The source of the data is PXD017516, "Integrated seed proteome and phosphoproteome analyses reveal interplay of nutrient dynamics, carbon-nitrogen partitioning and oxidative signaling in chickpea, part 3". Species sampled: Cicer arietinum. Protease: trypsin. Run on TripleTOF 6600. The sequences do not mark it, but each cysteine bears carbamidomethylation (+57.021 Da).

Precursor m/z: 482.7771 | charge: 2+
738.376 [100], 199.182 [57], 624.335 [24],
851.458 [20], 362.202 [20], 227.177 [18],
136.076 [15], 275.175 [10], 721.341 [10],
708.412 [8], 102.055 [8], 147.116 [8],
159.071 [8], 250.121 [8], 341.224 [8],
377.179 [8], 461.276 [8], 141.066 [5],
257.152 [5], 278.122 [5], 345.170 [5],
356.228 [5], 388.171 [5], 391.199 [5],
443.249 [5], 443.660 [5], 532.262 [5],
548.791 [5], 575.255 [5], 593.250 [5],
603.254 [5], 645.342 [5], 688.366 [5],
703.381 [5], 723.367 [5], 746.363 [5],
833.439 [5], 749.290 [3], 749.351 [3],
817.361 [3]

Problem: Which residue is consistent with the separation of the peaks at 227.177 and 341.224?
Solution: The spacing comes out at 114.047. That corresponds to asparagine (N), residue mass 114.043.

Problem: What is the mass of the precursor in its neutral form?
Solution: Evaluating 2 × (m/z − 1.00728) gives 963.540 Da.

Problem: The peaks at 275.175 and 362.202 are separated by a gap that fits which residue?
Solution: It works out to 87.027, which fits serine (S) (residue mass 87.032).

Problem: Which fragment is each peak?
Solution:
738.376	y6
199.182	a2
624.335	y5
851.458	y7
362.202	y3
227.177	b2
136.076	imm Y
275.175	y2
721.341	y6-17
147.116	y1
341.224	b3
461.276	y4
391.199	int. INY
833.439	y7-18

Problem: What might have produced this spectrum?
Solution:
* IINYVSQK: 0.99

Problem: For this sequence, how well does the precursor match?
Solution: That is an error of +0.7 ppm, since the calculated m/z is 482.7767.